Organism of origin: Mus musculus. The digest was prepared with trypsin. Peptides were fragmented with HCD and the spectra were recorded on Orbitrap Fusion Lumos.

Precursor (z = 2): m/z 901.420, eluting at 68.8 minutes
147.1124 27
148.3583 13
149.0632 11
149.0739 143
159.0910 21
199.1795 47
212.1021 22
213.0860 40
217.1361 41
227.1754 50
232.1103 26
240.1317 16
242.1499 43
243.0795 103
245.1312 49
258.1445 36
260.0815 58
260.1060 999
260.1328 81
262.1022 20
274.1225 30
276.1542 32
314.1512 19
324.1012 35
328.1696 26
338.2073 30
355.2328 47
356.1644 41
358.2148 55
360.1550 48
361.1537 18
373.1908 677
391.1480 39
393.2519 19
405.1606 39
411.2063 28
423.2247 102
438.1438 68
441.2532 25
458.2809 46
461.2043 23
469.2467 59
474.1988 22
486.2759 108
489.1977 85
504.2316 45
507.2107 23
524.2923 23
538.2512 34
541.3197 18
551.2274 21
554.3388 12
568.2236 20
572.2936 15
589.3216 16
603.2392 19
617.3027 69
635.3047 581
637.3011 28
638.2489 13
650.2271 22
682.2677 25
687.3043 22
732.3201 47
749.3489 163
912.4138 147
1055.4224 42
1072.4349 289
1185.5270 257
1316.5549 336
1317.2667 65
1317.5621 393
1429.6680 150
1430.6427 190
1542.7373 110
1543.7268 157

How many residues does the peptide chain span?
Residues: 14.

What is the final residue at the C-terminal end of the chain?
Lysine, K.

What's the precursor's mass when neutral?
The calculation (m/z − 1.00728) × 2 returns 1800.825 Da.

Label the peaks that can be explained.
147.1124 = y1 +K; 276.1542 = y2 +E; 423.2247 = y3 +F; 538.2512 = y4 +D; 635.3047 = y5 +P; 749.3489 = y6 +N; 912.4138 = y7 +Y; 1072.4349 = y8 +C(+57.02); 1185.5270 = y9 +L; 1316.5549 = y10 +M; 1429.6680 = y11 +I; 1542.7373 = y12 +L; 260.1060 = b2 +MQ; 373.1908 = b3 +L; 486.2759 = b4 +I; 258.1445 = y2-H2O; 732.3201 = y6-NH3; 1055.4224 = y8-NH3; 243.0795 = b2-NH3; 356.1644 = b3-NH3; 469.2467 = b4-NH3; 232.1103 = a2; 458.2809 = a4; 199.1795 = internal-LI-CO; 212.1021 = internal-NP; 213.0860 = internal-PD; 217.1361 = internal-IM-CO; 227.1754 = internal-LI; 242.1499 = internal-QL; 245.1312 = internal-IM; 274.1225 = internal-LC(+57.02); 324.1012 = internal-C(+57.02)Y; 355.2328 = internal-QLI; 358.2148 = internal-LIM; 360.1550 = internal-PDF; 405.1606 = internal-MLC(+57.02); 438.1438 = internal-C(+57.02)YN; 474.1988 = internal-NPDF; 489.1977 = internal-PDFE; 551.2274 = internal-LC(+57.02)YN; 568.2236 = internal-MLC(+57.02)Y; 1317.5621 = y10 M+1

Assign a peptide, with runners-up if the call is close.
MQLIMLC(+57.02)YNPDFEK
How sure: very high, 99%
Alternative assignments: n/a